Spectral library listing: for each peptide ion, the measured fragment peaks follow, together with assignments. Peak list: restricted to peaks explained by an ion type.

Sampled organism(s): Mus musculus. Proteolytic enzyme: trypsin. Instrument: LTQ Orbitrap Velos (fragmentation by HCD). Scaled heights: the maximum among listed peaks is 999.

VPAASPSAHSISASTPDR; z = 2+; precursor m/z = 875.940
BEGIN PEAKS
141.102 | 193 int(PA-CO)
169.097 | 523 int(PA)
169.132 | 255 a2
175.119 | 518 y1
197.129 | 224 b2
240.134 | 599 int(PAA)
268.164 | 218 b3
327.168 | 413 int(PAAS)
535.761 | 141 y10++
663.323 | 302 y13++
733.351 | 554 y7
826.409 | 136 y17++
846.422 | 275 y8
933.475 | 659 y9
1070.509 | 344 y10
1325.632 | 999 y13
1412.691 | 246 y14
1554.758 | 174 y16
END PEAKS
Confidence in the match: high

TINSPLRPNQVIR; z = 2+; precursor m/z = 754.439
BEGIN PEAKS
158.092 | 85 y1-NH3
174.089 | 51 int(NS-CO)
175.119 | 566 y1
187.144 | 999 a2
202.082 | 81 int(NS)
215.138 | 285 b2
271.177 | 82 y2-NH3
288.204 | 69 y2
329.181 | 123 b3
416.218 | 46 b4
538.318 | 125 y9-NH3++
546.834 | 70 y9++
590.355 | 77 y10++
709.409 | 54 y6-NH3
726.424 | 484 y6
745.439 | 47 precursor-H2O++
745.934 | 94 precursor-NH3++
782.456 | 83 b7
865.496 | 104 y7-NH3
978.567 | 88 y8-NH3
1075.634 | 334 y9-NH3
1121.606 | 89 b10
1162.673 | 128 y10-NH3
1192.677 | 90 a11
1220.680 | 81 b11
1276.718 | 213 y11-NH3
1305.764 | 169 a12
1333.741 | 82 b12
END PEAKS
Confidence in the match: high